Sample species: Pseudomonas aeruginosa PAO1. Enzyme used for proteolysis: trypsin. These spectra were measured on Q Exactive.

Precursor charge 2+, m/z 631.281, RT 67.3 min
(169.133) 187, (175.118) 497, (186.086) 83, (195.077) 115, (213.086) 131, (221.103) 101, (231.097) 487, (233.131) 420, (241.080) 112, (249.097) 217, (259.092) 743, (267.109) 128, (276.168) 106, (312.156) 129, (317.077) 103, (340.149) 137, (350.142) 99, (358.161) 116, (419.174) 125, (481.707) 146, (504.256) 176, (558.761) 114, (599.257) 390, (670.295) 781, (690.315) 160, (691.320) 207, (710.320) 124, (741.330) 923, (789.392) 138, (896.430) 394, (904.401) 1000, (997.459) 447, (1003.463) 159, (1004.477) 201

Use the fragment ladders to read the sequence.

The precursor m/z of 631.281 at charge 2+ translates to a neutral mass of 1260.547 Da.

The y series goes from the C-terminus, and its starting value is water plus a proton (19.018):
y1 175.118: +156.100 = R
y2 276.168: +101.050 = T
y4 599.257: +323.089 = a gap, perhaps C(+57.02) + Y
y5 670.295: +71.038 = A
y6 741.330: +71.035 = A
y7 904.401: +163.071 = Y
y8 1003.463: +99.062 = V
Spacing between the final y ion and MH+: 258.09 = perhaps E + E

b series | from N-terminus | start H+ (1.007):
b2 259.092: +258.085 = perhaps E + E
b3 358.161: +99.069 = V

These steps get as far as <gap 258.085>VYAA<gap 323.089>TR, leaving the gaps open.

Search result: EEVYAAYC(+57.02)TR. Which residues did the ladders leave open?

EE accounts for the 258.085 gap (calc. 258.085).
YC(+57.02) accounts for the 323.089 gap (calc. 323.094).
Peptide mass: 1260.544 Da (calculated).

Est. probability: 0.99
Assigned peaks:
175.118 → y1
231.097 → a2
241.080 → b2-H2O
259.092 → b2
276.168 → y2
340.149 → b3-H2O
358.161 → b3
419.174 → y3-NH3
599.257 → y4
670.295 → y5
741.330 → y6
904.401 → y7
1003.463 → y8